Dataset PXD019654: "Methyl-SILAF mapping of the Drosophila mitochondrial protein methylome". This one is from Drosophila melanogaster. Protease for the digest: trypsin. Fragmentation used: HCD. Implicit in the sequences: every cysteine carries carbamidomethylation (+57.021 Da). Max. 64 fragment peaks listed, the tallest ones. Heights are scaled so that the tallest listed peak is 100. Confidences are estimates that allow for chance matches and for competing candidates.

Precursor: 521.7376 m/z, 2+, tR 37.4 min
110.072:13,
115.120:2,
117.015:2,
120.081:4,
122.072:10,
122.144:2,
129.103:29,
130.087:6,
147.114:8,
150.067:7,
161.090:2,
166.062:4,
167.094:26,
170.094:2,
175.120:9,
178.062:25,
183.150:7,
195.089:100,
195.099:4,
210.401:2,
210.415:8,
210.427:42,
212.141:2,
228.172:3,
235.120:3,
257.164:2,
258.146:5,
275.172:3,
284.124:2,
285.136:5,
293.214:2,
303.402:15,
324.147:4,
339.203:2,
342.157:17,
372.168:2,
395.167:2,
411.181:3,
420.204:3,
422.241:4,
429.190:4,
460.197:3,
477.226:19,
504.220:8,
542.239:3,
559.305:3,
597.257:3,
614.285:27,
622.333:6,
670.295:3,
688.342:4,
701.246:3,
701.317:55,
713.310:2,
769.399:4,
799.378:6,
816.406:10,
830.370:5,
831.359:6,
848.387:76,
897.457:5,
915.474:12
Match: GHFSHGMNR
Confidence: 0.99
Mods: none
Monoisotopic mass: 1041.4563 Da
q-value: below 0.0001
Residues the ladder does not order: G1-H2, M7-N8
Peaks accounted for:
m/z 195.089: b2
m/z 848.387: y7
m/z 701.317: y6
m/z 614.285: y5
m/z 167.094: a2
m/z 477.226: y4
m/z 342.157: b3
m/z 110.072: imm. H
m/z 175.120: y1
m/z 831.359: y7-NH3
m/z 285.136: internal HF
m/z 830.370: y7-H2O
m/z 324.147: b3-H2O
m/z 429.190: b4
m/z 120.081: imm. F
m/z 597.257: y5-NH3
m/z 420.204: y3
m/z 460.197: y4-NH3
m/z 411.181: b4-H2O
m/z 372.168: internal HFS
Apparently also in the isolation window: KVQEHFQK [z=2] - y1 147.114, b2 228.172, y2 275.172, y3 422.241, y4 559.305, b5 622.333, y5 688.342, b6 769.399, y6 816.406, b7 897.457, y7 915.474